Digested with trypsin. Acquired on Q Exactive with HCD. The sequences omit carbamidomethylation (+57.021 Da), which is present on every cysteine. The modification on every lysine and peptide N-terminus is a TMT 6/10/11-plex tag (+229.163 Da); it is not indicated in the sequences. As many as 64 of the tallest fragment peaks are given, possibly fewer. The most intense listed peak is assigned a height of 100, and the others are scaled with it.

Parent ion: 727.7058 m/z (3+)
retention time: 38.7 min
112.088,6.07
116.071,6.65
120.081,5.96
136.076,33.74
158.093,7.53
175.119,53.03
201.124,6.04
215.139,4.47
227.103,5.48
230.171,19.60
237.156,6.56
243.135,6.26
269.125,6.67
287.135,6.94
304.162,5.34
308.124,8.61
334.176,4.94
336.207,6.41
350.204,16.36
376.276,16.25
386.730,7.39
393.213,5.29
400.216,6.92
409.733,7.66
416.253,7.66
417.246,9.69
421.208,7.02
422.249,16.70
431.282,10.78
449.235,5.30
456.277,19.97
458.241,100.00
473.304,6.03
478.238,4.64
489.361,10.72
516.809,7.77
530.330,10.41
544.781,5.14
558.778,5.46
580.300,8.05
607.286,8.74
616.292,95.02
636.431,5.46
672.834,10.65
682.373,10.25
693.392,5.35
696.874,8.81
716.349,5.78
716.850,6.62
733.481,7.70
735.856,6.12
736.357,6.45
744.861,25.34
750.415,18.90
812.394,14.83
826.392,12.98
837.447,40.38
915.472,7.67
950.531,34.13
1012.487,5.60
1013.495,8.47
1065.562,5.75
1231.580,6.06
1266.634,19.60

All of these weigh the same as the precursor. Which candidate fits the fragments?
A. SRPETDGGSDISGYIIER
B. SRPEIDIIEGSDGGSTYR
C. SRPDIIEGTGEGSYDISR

Result: A, SRPETDGGSDISGYIIER.

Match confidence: high
Annotated peaks: imm(R-NH3) at 112.088 | imm(Y) at 136.076 | y1-NH3 at 158.093 | y1 at 175.119 | internal-IS at 201.124 | internal-IE-CO at 215.139 | internal-PE at 227.103 | tag ion at 230.171 | b2 2+ at 237.156 | internal-IE at 243.135 | y2-NH3 at 287.135 | y2 at 304.162 | internal-SGY at 308.124 | internal-GYI at 334.176 | b4 2+ at 350.204 | y3-NH3 at 400.216 | y3 at 417.246 | internal-ISGY at 421.208 | b6-H2O 2+ at 449.235 | b2-NH3 at 456.277 | b6 2+ at 458.241 | b2 at 473.304 | b7-NH3 2+ at 478.238 | y4 at 530.330 | b9 2+ at 558.778 | b10-H2O 2+ at 607.286 | b10 2+ at 616.292 | b11 2+ at 672.834 | b4-NH3 at 682.373 | y5 at 693.392 | b12 2+ at 716.349 | b12 2+ 13C at 716.850 | b13-H2O 2+ at 735.856 | b13-H2O 2+ 13C at 736.357 | b13 2+ at 744.861 | y6 at 750.415 | b14 2+ at 826.392 | y7 at 837.447 | b6 at 915.472 | y8 at 950.531 | b8-NH3 at 1012.487 | y9 at 1065.562 | b10 at 1231.580 | y12 at 1266.634